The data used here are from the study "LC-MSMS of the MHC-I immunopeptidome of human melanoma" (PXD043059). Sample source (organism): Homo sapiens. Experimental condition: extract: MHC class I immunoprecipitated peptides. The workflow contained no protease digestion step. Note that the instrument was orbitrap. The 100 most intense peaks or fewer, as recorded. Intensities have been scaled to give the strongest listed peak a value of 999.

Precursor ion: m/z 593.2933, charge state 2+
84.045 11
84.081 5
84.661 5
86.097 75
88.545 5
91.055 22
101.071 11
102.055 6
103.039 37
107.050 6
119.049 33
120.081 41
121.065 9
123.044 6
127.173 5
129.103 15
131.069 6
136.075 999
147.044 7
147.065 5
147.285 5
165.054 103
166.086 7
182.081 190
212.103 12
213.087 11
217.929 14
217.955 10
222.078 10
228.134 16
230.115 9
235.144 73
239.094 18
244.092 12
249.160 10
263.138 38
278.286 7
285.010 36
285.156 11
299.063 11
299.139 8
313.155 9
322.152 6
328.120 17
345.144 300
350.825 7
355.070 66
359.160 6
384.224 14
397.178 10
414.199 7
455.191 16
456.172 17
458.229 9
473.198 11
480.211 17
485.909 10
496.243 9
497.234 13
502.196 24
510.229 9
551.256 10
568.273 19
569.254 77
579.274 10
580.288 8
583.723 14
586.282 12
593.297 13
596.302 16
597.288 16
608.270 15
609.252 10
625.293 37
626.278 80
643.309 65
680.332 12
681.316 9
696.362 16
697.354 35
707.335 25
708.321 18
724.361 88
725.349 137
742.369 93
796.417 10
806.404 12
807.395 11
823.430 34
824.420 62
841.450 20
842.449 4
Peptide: QTENLGVVYY
Conf.: confident, 99%
Formula: C54H80N12O18 | Calculated monoisotopic mass: 1184.5714 Da | Intensity explained: 74% | Backbone bonds with an ion: 8 of 9 | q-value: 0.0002 | From protein: DnaJ homolog subfamily B member 14 (DNAJB14, Q8TBM8) | Order not shown by the fragments: Q1-T2
What each peak is: 84.045 is imm. E-H2O, 86.097 is imm. L/I, 101.071 is a1, 102.055 is imm. E, 136.075 is imm. Y, 182.081 is y1, 212.103 is b2-H2O, 213.087 is b2-NH3, 228.134 is int(NL), 230.115 is b2, 235.144 is int(VY-CO), 244.092 is int(EN), 263.138 is int(VY), 285.156 is int(NLG), 345.144 is y2, 359.160 is b3, 384.224 is int(NLGV), 414.199 is int(ENLG), 455.191 is b4-H2O, 456.172 is b4-NH3, 473.198 is b4, 568.273 is b5-H2O, 569.254 is b5-NH3, 586.282 is b5, 593.297 is precursor 2+, 625.293 is b6-H2O, 626.278 is b6-NH3, 643.309 is b6, 724.361 is b7-H2O, 725.349 is b7-NH3, 742.369 is b7, 823.430 is b8-H2O, 824.420 is b8-NH3, 841.450 is b8, 842.449 is b8 isotope